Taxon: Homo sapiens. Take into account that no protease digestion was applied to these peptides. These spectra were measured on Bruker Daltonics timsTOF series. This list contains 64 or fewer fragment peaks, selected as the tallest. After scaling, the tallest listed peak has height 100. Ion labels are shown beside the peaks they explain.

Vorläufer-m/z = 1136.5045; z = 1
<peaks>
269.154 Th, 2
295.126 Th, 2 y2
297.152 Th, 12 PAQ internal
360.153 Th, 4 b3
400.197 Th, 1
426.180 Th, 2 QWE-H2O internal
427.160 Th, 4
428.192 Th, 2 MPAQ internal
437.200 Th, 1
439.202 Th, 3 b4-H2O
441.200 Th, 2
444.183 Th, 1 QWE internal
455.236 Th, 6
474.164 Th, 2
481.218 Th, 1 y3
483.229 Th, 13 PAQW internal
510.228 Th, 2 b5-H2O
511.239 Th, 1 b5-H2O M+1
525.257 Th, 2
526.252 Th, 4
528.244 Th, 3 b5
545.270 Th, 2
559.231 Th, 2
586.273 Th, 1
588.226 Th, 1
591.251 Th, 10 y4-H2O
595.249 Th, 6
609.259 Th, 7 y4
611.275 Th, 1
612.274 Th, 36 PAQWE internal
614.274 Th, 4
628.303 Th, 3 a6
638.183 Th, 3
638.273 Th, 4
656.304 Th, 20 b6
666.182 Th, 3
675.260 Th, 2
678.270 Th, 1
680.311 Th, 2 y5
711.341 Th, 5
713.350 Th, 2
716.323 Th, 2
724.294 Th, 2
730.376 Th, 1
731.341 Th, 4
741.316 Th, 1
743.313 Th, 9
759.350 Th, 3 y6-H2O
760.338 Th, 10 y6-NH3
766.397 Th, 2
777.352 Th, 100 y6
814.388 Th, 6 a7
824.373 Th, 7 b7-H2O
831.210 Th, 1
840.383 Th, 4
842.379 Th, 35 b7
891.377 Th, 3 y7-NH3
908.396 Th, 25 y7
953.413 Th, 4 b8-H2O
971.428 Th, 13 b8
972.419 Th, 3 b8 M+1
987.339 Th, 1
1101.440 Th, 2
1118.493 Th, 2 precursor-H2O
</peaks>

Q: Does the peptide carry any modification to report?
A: No, there is none to report.

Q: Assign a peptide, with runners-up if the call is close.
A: EVMPAQWEF [0.99]